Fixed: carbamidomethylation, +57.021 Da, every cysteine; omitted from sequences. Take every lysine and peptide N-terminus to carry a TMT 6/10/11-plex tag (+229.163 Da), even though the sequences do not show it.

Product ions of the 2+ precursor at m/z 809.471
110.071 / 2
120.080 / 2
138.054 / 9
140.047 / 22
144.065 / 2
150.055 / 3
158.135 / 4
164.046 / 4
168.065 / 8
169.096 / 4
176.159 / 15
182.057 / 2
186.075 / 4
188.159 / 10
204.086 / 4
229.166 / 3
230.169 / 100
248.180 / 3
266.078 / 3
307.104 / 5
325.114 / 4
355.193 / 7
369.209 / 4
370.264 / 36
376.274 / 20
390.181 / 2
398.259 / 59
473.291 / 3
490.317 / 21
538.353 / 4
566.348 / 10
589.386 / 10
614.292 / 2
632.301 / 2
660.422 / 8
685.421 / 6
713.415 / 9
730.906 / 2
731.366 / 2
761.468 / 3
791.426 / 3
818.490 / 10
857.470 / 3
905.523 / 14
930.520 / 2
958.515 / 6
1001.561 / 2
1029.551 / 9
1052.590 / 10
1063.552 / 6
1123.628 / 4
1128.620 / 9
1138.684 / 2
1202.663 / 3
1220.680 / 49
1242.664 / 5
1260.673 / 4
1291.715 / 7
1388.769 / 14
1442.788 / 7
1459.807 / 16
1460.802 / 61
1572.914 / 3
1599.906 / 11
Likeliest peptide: PAPAFSGTAVNK
How sure: confident, 99%
PTMs: only the fixed ones | Monoisotopic mass: 1616.9292 Da | Backbone bonds with an ion: 11 of 11 | Protein match: thioredoxin-dependent peroxiredoxin (NEMVEDRAFT_v1g198315, A7RK73) | Location: 9-20 | Neutral mass: 1616.927 Da | Residues whose order the peaks leave open: none
Interpreted peaks:
mz,ion
230.169,cleaved tag
398.259,b2
1220.680,y10
370.264,a2
490.317,y2
376.274,y1
905.523,y7
566.348,b4
1052.590,y8
818.490,y6
589.386,y3
713.415,b5
1128.620,b10
1029.551,b9
660.422,y4
1291.715,y11
685.421,a5
958.515,b8
1242.664,b11
1123.628,y9
169.096,AP internal
538.353,a4
761.468,y5
1202.663,y10-H2O
473.291,y2-NH3
857.470,b7
120.080,Imm-F
930.520,a8
1001.561,a9

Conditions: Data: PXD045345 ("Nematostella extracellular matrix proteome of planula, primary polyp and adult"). Species of origin: Nematostella vectensis. Recorded for this sample: material: decellularized mesoglea (extracellular matrix). The proteins were cleaved with trypsin. Analysis was carried out on Q Exactive.